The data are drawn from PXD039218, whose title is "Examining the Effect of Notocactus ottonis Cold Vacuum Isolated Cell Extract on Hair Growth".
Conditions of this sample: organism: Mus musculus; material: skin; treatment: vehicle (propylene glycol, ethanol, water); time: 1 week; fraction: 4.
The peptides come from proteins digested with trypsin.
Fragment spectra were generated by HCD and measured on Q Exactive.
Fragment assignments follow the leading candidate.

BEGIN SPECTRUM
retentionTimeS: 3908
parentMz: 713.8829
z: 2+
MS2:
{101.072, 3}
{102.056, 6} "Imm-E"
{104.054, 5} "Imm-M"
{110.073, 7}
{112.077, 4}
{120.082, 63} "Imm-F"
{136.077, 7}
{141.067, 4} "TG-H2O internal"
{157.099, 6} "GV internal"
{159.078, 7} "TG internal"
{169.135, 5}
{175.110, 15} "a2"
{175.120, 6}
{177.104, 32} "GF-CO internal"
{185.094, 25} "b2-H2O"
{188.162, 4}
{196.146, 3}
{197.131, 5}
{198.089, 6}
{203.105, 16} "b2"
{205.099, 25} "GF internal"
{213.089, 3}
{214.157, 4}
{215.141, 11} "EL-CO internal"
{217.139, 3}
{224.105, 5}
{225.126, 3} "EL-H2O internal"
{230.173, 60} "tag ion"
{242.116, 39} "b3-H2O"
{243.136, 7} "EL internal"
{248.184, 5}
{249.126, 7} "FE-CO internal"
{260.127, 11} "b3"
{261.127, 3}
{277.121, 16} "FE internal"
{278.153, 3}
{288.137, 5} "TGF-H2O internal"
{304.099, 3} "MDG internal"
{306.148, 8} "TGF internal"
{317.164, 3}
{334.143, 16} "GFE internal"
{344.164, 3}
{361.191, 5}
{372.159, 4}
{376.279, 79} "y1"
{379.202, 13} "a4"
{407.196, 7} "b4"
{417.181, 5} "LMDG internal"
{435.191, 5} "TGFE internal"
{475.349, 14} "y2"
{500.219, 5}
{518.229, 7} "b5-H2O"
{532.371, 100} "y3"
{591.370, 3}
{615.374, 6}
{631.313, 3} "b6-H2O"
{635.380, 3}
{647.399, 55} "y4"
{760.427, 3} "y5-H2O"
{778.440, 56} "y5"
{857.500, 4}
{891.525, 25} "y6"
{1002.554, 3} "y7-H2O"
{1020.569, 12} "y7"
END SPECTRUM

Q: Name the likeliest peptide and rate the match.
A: TTGFELMDGVK[TMT6plex] - 99%